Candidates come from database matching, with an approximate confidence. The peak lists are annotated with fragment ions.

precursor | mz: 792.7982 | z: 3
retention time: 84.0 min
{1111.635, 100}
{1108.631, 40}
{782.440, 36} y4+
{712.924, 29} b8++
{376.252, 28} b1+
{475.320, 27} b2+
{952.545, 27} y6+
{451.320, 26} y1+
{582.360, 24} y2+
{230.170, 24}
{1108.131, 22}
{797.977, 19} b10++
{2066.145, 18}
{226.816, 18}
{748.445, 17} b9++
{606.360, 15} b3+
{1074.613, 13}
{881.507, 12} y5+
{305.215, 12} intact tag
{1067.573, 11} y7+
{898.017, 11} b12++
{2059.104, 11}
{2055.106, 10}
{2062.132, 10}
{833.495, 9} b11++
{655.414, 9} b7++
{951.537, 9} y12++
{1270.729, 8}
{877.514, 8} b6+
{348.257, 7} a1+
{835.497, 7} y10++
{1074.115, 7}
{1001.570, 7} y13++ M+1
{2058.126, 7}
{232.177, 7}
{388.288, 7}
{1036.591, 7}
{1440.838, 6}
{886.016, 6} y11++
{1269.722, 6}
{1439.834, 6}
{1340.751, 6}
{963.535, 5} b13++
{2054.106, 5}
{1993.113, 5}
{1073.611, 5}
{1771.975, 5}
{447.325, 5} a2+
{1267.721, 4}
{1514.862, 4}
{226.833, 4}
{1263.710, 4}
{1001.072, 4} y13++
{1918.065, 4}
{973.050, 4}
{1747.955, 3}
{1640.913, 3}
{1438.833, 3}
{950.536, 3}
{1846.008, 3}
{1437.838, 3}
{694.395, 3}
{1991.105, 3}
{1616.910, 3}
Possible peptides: {"[+304.2071]-AVMTGLK[+304.2071]DAVAEMK[+304.2071]": 0.99}
Modifications: a TMTpro tag on the N-terminus, a TMTpro tag on K7 and a TMTpro tag on K14
Chemical formula: C86[13C]21H185N19[15N]6O29S2
Calculated mass: 2375.3738 Da
Mass error: -0.4 ppm
Intensity explained: 48%

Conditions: The digestion used trypsin. Source instrument: Orbitrap Fusion Lumos.